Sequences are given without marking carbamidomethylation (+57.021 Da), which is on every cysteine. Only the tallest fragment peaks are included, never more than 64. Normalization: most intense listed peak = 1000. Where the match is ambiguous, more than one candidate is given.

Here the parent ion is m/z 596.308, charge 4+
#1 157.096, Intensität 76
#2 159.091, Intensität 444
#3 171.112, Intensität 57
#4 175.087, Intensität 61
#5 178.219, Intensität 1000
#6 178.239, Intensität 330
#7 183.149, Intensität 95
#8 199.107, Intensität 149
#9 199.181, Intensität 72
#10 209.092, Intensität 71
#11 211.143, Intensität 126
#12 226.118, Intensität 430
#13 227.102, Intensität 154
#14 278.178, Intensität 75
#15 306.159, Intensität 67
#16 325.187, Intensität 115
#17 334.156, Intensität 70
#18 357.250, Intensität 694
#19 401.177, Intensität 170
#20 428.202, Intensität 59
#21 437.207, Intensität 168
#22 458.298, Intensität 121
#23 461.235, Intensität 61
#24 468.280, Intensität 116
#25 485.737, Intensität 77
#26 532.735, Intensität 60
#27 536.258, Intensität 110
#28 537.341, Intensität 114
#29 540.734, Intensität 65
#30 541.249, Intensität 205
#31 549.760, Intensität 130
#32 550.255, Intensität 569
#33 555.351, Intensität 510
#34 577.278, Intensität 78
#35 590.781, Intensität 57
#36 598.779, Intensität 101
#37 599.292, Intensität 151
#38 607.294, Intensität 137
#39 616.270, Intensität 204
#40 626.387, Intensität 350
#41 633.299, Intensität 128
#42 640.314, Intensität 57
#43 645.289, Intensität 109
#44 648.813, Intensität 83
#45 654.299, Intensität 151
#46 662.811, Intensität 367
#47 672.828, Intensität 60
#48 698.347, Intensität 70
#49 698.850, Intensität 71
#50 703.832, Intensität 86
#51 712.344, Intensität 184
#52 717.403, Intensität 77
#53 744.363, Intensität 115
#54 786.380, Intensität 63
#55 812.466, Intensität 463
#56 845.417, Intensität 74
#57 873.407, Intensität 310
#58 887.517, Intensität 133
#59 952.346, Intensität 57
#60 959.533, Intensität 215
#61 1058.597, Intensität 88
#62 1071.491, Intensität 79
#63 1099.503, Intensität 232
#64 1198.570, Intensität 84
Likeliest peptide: REDSQKEPEPQVFWAPTPLK
Probability: 0.99
Also possible: -
Modified residues: none
Calculated monoisotopic mass: 2381.2016 Da
Backbone bonds with an ion: 14 of 19
Precursor neutral mass: 2381.203 Da
Residues the ladder does not order: R1-D3, S4-Q5, P18-K20
Peaks accounted for:
#1 157.096, Intensität 76 [?]
#2 159.091, Intensität 444 [imm. W]
#3 171.112, Intensität 57 [int(PT-CO)]
#4 175.087, Intensität 61 [?]
#5 178.219, Intensität 1000 [?]
#6 178.239, Intensität 330 [?]
#7 183.149, Intensität 95 [int(PL-CO)]
#8 199.107, Intensität 149 [int(PT)]
#9 199.181, Intensität 72 [?]
#10 209.092, Intensität 71 [int(EP-H2O)]
#11 211.143, Intensität 126 [int(PL)]
#12 226.118, Intensität 430 [int(PQ)]
#13 227.102, Intensität 154 [int(EP)]
#14 278.178, Intensität 75 [y5++]
#15 306.159, Intensität 67 [int(FW-CO)]
#16 325.187, Intensität 115 [int(PQV)]
#17 334.156, Intensität 70 [int(FW)]
#18 357.250, Intensität 694 [y3]
#19 401.177, Intensität 170 [b3]
#20 428.202, Intensität 59 [b7-H2O++]
#21 437.207, Intensität 168 [b7++]
#22 458.298, Intensität 121 [y4]
#23 461.235, Intensität 61 [?]
#24 468.280, Intensität 116 [?]
#25 485.737, Intensität 77 [b8++]
#26 532.735, Intensität 60 [?]
#27 536.258, Intensität 110 [?]
#28 537.341, Intensität 114 [y5-H2O]
#29 540.734, Intensität 65 [?]
#30 541.249, Intensität 205 [b9-H2O++]
#31 549.760, Intensität 130 [?]
#32 550.255, Intensität 569 [b9++]
#33 555.351, Intensität 510 [y5]
#34 577.278, Intensität 78 [?]
#35 590.781, Intensität 57 [?]
#36 598.779, Intensität 101 [b10++]
#37 599.292, Intensität 151 [?]
#38 607.294, Intensität 137 [?]
#39 616.270, Intensität 204 [b5]
#40 626.387, Intensität 350 [y6]
#41 633.299, Intensität 128 [?]
#42 640.314, Intensität 57 [?]
#43 645.289, Intensität 109 [?]
#44 648.813, Intensität 83 [?]
#45 654.299, Intensität 151 [b11-NH3++]
#46 662.811, Intensität 367 [b11++]
#47 672.828, Intensität 60 [?]
#48 698.347, Intensität 70 [int(PEPQVF)]
#49 698.850, Intensität 71 [?]
#50 703.832, Intensität 86 [b12-NH3++]
#51 712.344, Intensität 184 [b12++]
#52 717.403, Intensität 77 [?]
#53 744.363, Intensität 115 [b6]
#54 786.380, Intensität 63 [?]
#55 812.466, Intensität 463 [y7]
#56 845.417, Intensität 74 [a7]
#57 873.407, Intensität 310 [b7]
#58 887.517, Intensität 133 [?]
#59 952.346, Intensität 57 [?]
#60 959.533, Intensität 215 [y8]
#61 1058.597, Intensität 88 [y9]
#62 1071.491, Intensität 79 [?]
#63 1099.503, Intensität 232 [b9]
#64 1198.570, Intensität 84 [?]

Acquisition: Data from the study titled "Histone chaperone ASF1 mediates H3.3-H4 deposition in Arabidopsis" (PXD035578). In terms of species, the sample is from Arabidopsis thaliana. Experimental condition: strain: Col-0; method: IP-MS, 140 min gradient, Orbitrap. The digesting enzyme was trypsin. The peptide ions were fragmented by HCD.